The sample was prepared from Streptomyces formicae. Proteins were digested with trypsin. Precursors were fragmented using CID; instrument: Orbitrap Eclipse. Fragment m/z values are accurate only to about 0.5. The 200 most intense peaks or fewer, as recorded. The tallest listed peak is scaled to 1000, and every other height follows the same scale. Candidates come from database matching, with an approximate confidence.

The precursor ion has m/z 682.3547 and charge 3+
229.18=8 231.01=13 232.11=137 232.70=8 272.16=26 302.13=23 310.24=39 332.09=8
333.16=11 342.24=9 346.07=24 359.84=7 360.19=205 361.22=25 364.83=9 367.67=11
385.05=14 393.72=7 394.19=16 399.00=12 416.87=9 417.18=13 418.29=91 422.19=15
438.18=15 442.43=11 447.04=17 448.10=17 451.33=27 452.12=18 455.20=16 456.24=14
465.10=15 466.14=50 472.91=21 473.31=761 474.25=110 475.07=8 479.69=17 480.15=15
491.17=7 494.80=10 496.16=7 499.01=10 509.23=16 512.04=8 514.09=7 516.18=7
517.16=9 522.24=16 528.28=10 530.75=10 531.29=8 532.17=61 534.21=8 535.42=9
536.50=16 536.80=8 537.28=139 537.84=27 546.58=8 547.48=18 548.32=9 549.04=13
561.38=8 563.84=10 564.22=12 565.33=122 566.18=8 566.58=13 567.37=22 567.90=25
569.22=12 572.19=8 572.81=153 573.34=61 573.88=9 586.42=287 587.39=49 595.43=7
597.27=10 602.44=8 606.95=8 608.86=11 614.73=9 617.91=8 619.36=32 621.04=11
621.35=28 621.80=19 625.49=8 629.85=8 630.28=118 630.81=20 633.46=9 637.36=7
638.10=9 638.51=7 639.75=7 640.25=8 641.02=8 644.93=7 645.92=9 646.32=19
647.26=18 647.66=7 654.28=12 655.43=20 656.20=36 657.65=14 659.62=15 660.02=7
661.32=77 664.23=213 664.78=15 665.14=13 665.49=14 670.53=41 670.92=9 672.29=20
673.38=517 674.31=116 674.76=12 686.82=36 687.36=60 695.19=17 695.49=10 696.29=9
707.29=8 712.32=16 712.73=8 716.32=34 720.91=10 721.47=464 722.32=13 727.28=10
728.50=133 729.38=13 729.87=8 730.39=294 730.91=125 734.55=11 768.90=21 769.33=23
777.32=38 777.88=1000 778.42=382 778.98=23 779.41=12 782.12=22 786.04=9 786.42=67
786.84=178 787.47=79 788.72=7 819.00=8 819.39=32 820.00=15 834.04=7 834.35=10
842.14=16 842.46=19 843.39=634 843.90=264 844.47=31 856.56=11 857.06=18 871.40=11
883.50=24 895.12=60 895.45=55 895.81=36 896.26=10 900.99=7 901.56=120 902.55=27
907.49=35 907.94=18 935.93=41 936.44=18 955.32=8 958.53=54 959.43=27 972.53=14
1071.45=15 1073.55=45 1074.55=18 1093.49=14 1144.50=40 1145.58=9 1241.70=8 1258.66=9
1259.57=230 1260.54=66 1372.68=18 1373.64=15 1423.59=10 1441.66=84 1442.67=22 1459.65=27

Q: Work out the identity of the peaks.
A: 777.88 [b11-H2O++] | 473.31 [y4] | 673.38 [y6] | 721.47 [b10-H2O++] | 730.39 [b10++] | 586.42 [y5] | 843.90 [b12++] | 1259.57 [b8] | 360.19 [y3] | 786.84 [b11++] | 572.81 [b7++] | 537.28 [a2 or b6++] | 232.11 [y2] | 728.50 [b3] | 565.33 [b2] | 901.56 [y8] | 630.28 [b8++] | 674.31 [y6 13C] | 474.25 [y4 13C] | 418.29 [b1] | 1441.66 [b10-H2O] | 786.42 [y7] | 1260.54 [b8 13C] | 958.53 [b5] | 587.39 [y5 13C] | 1073.55 [b6] | 935.93 [b14++] | 1144.50 [b7] | 686.82 [b9++] | 907.49 [b13++] | 621.35 [b8-H2O++] | 902.55 [y8 13C] | 959.43 [b5 13C] | 451.33 [y8++] | 1459.65 [b10] | 361.22 [y3 13C] | 883.50 [y8-H2O] | 1442.67 [b10-H2O 13C] | 1074.55 [b6 13C] | 729.38 [b3 13C] | 1145.58 [b7 13C] | 566.18 [b2 13C]

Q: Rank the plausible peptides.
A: [+304.2071]-LFYDDDADLSIIQGR
Match confidence: very strong